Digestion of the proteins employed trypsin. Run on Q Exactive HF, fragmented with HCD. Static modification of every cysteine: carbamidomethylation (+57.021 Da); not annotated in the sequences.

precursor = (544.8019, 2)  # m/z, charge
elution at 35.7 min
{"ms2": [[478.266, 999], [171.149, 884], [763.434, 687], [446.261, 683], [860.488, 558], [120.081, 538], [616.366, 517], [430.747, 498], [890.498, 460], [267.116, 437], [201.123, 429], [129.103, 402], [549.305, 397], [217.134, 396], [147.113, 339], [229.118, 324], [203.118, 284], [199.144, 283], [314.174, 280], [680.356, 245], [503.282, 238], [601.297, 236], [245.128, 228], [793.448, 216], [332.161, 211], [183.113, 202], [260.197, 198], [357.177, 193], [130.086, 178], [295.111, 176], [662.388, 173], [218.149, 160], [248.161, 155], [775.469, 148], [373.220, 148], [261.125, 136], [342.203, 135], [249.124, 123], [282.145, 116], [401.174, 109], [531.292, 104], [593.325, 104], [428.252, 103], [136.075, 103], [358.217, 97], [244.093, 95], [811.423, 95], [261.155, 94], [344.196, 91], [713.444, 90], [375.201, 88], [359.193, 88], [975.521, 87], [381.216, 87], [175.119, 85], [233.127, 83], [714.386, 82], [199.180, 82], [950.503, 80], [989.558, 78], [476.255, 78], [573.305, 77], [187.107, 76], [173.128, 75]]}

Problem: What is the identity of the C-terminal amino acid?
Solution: That is lysine (K).

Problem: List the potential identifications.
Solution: IDPFINELK
Estimated probability: 0.99
Runners-up: none in contention

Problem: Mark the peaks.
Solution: 147.113 (y1); 260.197 (y2); 503.282 (y4); 616.366 (y5); 763.434 (y6); 860.488 (y7); 430.747 (y7 2+); 975.521 (y8); 229.118 (b2); 129.103 (y1-H2O); 130.086 (y1-NH3); 373.220 (y6-H2O 2+); 201.123 (a2); 357.177 (internal-INE); 375.201 (internal-FIN); 601.297 (internal-PFINE); 714.386 (internal-PFINEL); 120.081 (immonium F)